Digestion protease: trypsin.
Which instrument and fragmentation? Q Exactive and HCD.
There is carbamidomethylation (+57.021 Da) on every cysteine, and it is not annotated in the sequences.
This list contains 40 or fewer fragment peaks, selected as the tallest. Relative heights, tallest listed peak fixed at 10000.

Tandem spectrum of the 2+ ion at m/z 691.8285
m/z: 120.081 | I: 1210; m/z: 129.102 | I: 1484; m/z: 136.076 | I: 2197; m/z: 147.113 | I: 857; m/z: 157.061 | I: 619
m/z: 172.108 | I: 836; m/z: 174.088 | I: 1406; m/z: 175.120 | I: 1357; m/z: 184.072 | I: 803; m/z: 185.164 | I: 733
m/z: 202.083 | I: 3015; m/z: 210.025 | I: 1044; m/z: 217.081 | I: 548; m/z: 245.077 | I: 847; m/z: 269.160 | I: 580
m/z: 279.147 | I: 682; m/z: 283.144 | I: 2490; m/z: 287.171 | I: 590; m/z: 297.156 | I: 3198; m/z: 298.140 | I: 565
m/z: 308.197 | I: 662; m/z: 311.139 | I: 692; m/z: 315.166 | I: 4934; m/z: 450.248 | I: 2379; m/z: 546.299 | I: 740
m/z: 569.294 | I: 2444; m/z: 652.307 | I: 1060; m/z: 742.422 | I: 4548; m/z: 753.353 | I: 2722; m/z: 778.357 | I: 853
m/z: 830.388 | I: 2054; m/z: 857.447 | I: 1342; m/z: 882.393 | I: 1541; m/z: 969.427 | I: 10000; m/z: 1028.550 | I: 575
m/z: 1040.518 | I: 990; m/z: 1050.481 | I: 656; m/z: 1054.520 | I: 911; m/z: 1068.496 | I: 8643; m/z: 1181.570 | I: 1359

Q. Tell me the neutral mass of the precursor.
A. The value is 1381.642 Da, the product of (m/z − 1.00728) and 2.

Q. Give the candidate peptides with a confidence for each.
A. {"NSIVSETSDFQR": "99%"}

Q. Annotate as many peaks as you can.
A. 175.12 -> y1 +R | 450.25 -> y3 +FQ | 652.31 -> y5 +SD | 753.35 -> y6 +T | 882.39 -> y7 +E | 969.43 -> y8 +S | 1068.50 -> y9 +V | 1181.57 -> y10 +I | 202.08 -> b2 +NS | 315.17 -> b3 +I | 1050.48 -> y9-18 | 184.07 -> b2-18 | 297.16 -> b3-18 | 298.14 -> b3-17 | 174.09 -> a2 | 287.17 -> a3 | 217.08 -> int. SE | 120.08 -> imm. F

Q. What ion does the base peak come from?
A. What appears at m/z 969.427 is y8, namely the last 8 residues (SETSDFQR), charge 1+.

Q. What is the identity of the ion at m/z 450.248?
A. Peak at m/z 450.248, assigned y3: the last 3 residues (FQR), charge 1+.

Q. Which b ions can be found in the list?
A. b2 and b3.